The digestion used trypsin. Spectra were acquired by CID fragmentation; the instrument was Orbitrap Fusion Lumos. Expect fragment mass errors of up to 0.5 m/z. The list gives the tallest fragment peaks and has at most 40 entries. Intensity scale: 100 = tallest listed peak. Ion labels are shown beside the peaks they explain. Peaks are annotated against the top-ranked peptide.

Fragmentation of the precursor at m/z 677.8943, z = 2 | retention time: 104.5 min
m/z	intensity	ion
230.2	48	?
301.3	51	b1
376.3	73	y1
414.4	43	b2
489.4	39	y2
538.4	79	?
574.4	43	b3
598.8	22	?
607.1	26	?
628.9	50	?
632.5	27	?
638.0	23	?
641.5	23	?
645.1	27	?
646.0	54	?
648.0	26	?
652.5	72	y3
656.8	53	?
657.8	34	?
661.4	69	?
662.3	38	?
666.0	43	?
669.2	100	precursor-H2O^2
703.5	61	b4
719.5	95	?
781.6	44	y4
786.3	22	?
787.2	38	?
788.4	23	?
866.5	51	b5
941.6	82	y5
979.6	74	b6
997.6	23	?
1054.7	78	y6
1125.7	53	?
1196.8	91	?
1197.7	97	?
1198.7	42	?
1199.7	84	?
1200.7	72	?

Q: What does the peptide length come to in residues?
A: Residues: 7.

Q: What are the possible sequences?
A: {"[+229.1629]-ALC[+57.0215]EYLK[+229.1629]": "99%"}

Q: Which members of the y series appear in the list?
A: y1, y2, y3, y4, y5 and y6.